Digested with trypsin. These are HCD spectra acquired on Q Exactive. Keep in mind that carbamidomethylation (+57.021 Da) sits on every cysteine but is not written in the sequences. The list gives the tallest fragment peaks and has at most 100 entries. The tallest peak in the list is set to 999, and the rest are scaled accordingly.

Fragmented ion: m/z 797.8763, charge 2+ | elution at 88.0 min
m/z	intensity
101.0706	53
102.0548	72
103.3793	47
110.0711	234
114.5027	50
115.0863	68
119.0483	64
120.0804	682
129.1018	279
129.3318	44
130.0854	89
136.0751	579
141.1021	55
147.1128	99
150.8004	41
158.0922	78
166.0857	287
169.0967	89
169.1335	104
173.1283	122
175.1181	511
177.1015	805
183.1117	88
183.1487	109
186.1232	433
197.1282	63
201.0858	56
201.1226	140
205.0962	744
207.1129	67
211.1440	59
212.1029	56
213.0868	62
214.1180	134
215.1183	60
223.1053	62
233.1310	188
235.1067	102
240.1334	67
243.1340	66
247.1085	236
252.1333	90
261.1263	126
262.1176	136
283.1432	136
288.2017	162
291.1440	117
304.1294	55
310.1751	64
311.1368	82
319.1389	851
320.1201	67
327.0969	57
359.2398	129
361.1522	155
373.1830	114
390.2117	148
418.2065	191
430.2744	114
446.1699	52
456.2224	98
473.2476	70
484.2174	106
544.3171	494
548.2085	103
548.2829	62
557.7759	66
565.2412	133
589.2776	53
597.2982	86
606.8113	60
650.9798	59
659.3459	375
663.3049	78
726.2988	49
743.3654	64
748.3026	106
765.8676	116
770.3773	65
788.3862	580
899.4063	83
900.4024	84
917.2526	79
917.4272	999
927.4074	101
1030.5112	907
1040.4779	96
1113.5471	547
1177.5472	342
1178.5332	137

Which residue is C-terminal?
The residue is arginine (R).

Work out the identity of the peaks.
102.0548 [immonium E], 120.0804 [immonium F], 158.0922 [y1-NH3], 175.1181 [y1], 177.1015 [a2], 186.1232 [NV-CO internal], 205.0962 [b2], 214.1180 [NV internal], 233.1310 [M(ox)I-CO internal], 243.1340 [IE internal], 247.1085 [VM(ox) internal], 261.1263 [M(ox)I internal], 262.1176 [FN internal], 288.2017 [y2], 291.1440 [a3], 319.1389 [b3], 359.2398 [y3], 361.1522 [NVM(ox) internal], 390.2117 [a4], 418.2065 [b4], 430.2744 [y4], 544.3171 [y5], 565.2412 [b5], 589.2776 [y10(2+)], 659.3459 [y6], 743.3654 [b7-CH4SO], 770.3773 [y7-H2O], 788.3862 [y7], 900.4024 [y8-NH3], 917.4272 [y8], 1030.5112 [y9], 1113.5471 [y10-CH4SO], 1177.5472 [y10]

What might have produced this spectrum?
GFNVM(ox)IEEDNAALR, 0.99